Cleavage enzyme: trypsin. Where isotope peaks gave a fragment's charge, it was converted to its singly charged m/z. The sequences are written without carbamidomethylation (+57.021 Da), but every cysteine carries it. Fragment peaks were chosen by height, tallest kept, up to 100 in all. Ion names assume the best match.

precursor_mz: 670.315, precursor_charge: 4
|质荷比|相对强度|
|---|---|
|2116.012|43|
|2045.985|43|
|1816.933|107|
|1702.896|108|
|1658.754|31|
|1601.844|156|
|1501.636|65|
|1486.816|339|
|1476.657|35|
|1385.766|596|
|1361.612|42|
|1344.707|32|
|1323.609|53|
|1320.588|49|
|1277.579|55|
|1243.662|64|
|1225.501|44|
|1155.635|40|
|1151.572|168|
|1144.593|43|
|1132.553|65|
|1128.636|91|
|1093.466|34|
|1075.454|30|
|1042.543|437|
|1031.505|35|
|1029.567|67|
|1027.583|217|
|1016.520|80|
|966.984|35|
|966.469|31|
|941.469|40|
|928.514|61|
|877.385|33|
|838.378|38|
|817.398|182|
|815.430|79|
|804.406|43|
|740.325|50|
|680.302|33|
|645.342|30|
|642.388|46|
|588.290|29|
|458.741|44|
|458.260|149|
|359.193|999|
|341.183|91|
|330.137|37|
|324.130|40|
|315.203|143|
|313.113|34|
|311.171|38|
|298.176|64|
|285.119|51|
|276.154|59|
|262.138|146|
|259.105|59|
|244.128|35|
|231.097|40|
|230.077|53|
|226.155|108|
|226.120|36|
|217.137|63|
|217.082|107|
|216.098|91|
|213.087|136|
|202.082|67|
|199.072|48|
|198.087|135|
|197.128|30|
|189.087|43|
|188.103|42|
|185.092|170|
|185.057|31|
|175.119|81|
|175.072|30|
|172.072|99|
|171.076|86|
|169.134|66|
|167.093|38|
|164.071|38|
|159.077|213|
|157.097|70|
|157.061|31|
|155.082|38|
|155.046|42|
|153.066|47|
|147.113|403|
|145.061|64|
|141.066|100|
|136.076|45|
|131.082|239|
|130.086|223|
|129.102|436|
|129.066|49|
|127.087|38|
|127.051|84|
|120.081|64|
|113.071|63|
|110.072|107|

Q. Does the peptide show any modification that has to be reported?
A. The answer is no.

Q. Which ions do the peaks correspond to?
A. H immonium 110.072; internal-SG-H2O 127.051; y1-H2O 129.102; y1-NH3 130.086; a2 131.082; b2-H2O 141.066; internal-SG 145.061; y1 147.113; b2 159.077; internal-VP-CO 169.134; internal-GN 172.072; internal-PD-CO 185.092; a3 188.103; internal-TD-CO 189.087; internal-VP 197.128; b3-H2O 198.087; internal-TD-H2O 199.072; internal-SN 202.082; internal-PD 213.087; b3 216.098; internal-TD 217.082; internal-PQ 226.120; internal-ND 230.077; y2-H2O 244.128; internal-SGN 259.105; y2 262.138; b4-NH3 313.113; b4 330.137; y3-H2O 341.183; y3 359.193; y4 458.260; y6 642.388; b17-H2O++ 877.385; y12 1385.766; y13 1486.816; y14 1601.844; y15 1702.896; y16 1816.933; y18 2045.985; y19-NH3 2116.012

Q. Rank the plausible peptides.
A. ASGNTDSNDNTDTPQRPHQAIVPDK (prob. 99%)

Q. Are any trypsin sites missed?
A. None present.